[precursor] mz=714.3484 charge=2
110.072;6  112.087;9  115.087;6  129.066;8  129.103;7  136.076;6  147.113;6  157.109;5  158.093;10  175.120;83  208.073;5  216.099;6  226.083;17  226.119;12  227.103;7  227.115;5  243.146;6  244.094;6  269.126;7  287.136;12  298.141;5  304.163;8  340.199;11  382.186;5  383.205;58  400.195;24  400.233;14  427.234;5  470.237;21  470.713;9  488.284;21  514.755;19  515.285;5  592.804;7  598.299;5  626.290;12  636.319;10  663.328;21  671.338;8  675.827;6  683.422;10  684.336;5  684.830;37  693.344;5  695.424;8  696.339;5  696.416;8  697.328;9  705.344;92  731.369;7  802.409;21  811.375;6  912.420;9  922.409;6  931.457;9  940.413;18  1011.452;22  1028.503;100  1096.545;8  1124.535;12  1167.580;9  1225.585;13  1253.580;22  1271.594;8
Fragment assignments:
| m/z | ion |
|---|---|
| 175.12 | y_1+ |
| 304.16 | y_2+ |
| 488.28 | y_4+ |
| 731.37 | y_6+ |
| 802.41 | y_7+ |
| 931.46 | y_8+ |
| 1028.50 | y_9+ |
| 514.76 | y_9++ |
| 592.80 | y_10++ |
| 636.32 | y_11++ |
| 244.09 | b_2+ |
| 400.20 | b_3+ |
| 626.29 | b_5+ |
| 697.33 | b_6+ |
| 811.38 | b_7+ |
| 940.41 | b_8+ |
| 470.71 | b_8++ |
| 1011.45 | b_9+ |
| 1124.54 | b_10+ |
| 1253.58 | b_11+ |
| 157.11 | y_1-H2O+ |
| 158.09 | y_1-NH3+ |
| 287.14 | y_2-NH3+ |
| 1167.58 | y_10-NH3+ |
| 226.08 | b_2-H2O+ |
| 382.19 | b_3-H2O+ |
| 922.41 | b_8-H2O+ |
| 129.07 | a_1+ |
| 216.10 | a_2+ |
| 598.30 | a_5+ |
| 912.42 | a_8+ |
| 1096.55 | a_10+ |
| 1225.59 | a_11+ |
| 705.34 | precursor-H2O++ |
| 227.10 | int(PE) |
| 298.14 | int(PEA) |
| 383.21 | int(RPE) |
| 470.24 | int(SRPE) |
| 112.09 | immonium R-NH3 |
Shortlist:
  [+42.0106]-NSRPEANEALER | confident
Molecular formula: C57H94N20O23; Backbone bonds with an ion: 11 of 11; Taxon: Homo sapiens; Order taken from the database: none

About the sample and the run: The sample was taken from Homo sapiens. Sample details: clinical group: histologically normal; time: adult; material: prostate; extract: SDS-PAGE gel protein fractionation; method: gel fractionation, LTQ Orbitrap Elite; fraction: 18. Proteolysis: trypsin. Ion dissociation was performed by HCD.